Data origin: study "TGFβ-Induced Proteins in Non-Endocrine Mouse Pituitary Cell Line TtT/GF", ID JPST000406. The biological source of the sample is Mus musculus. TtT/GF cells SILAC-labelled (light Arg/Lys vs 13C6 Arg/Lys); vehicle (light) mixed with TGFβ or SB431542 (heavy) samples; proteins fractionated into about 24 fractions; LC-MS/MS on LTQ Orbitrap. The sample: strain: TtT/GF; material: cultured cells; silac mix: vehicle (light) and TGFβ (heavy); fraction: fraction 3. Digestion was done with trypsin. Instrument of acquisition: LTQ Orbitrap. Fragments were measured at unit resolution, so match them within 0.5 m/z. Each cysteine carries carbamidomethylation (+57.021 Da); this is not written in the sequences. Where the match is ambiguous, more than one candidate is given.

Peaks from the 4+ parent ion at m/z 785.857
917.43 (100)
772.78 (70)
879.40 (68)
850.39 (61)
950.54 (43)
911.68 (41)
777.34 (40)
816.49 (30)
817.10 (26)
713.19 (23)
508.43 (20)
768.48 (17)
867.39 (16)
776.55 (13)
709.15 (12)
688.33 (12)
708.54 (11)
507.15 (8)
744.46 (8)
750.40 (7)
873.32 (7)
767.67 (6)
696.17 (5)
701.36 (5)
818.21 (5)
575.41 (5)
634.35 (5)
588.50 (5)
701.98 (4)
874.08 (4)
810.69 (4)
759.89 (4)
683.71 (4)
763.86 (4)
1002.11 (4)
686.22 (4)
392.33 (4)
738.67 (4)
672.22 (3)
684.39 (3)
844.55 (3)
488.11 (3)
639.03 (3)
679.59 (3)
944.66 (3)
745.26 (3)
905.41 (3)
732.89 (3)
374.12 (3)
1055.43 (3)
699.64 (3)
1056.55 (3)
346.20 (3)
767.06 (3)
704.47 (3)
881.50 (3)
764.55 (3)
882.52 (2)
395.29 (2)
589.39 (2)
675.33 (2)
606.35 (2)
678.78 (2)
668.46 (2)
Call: unknown